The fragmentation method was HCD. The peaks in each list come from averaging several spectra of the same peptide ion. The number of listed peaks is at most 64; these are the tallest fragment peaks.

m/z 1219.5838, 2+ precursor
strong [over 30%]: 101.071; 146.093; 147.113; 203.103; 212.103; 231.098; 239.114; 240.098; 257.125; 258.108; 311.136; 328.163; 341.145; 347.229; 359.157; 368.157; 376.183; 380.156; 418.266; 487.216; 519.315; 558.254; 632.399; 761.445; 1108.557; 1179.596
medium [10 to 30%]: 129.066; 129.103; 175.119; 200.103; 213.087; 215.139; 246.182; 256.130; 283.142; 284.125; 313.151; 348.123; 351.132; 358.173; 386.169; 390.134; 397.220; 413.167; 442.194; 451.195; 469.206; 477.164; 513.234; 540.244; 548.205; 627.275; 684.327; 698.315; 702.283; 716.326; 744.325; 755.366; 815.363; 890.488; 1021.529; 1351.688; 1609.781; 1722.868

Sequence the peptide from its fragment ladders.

The 2+ precursor at m/z 1219.5838 corresponds to a neutral mass of 2437.153 Da.

The y-ion series, read from the C-terminus, with a start of 19.018 (water plus a proton):
y1 147.113: +128.095 = K
y2 246.182: +99.069 = V
y3 347.229: +101.047 = T
y4 418.266: +71.037 = A
y5 519.315: +101.049 = T
y6 632.399: +113.084 = L/I
y7 761.445: +129.046 = a mass that would fit E
y8 890.488: +129.043 = E
y9 1021.529: +131.041 = M
y10 1108.557: +87.028 = S
y11 1179.596: +71.039 = A
y13 1351.688: +172.092 = a gap consistent with A + T
y15 1609.781: +258.093 = a mass that would fit E + E
y16 1722.868: +113.087 = L/I
Whole peptide (MH+) minus the last y ion: 715.29 = residues not identified by this step

Reading the b ions from the N-terminus, with a proton (1.007) as the start:
b2 231.098: +230.091 = a gap consistent with E + T, or M + V
b3 359.157: +128.059 = Q
b4 487.216: +128.059 = Q
b5 558.254: +71.038 = A
b7 716.326: +158.072 = a gap consistent with A + S, or G + T

What the steps support is (230.091 Da)QQA(158.072 Da)L(258.093 Da)(172.092 Da)ASME(129.046 Da)LTATVK; they leave the rest open. Mass does not tell L from I, so L stands for either.

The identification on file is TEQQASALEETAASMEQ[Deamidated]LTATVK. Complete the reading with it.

230.091 Da is TE, whose residues add up to 230.090.
158.072 Da is SA, whose residues add up to 158.069.
258.093 Da is EE, whose residues add up to 258.085.
172.092 Da is TA, whose residues add up to 172.085.
129.046 Da is Q[Deamidated], whose residues add up to 129.043.
Its calculated mass is 2437.153 Da, and the precursor gives 2437.153.

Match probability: 99%
Ions assigned:
m/z 240.098: int(EQ-H2O)
m/z 257.125: int(QQ)
m/z 359.157: b3
m/z 231.098: b2
m/z 519.315: y5
m/z 101.071: Imm-Q
m/z 203.103: a2
m/z 418.266: y4
m/z 487.216: b4
m/z 632.399: y6
m/z 341.145: b3-H2O
m/z 558.254: b5
m/z 347.229: y3
m/z 1108.557: y10
m/z 258.108: int(EQ)
m/z 147.113: y1
m/z 1179.596: y11
m/z 328.163: int(QQA)
m/z 761.445: y7
m/z 368.157: int(EQQ-H2O)
m/z 200.103: int(QA)
m/z 698.315: b7-H2O
m/z 1609.781: y15
m/z 890.488: y8
m/z 1021.529: y9
m/z 1351.688: y13
m/z 627.275: b6-H2O
m/z 469.206: b4-H2O
m/z 246.182: y2
m/z 358.173: int(QASA)
m/z 540.244: b5-H2O
m/z 1722.868: y16
m/z 213.087: b2-H2O
m/z 215.139: int(LT)
m/z 129.103: y1-H2O
m/z 348.123: int(SME)
m/z 386.169: int(EQQ)
m/z 390.134: int(MEQ[Deamidated])
m/z 477.164: int(SMEQ[Deamidated])
m/z 716.326: b7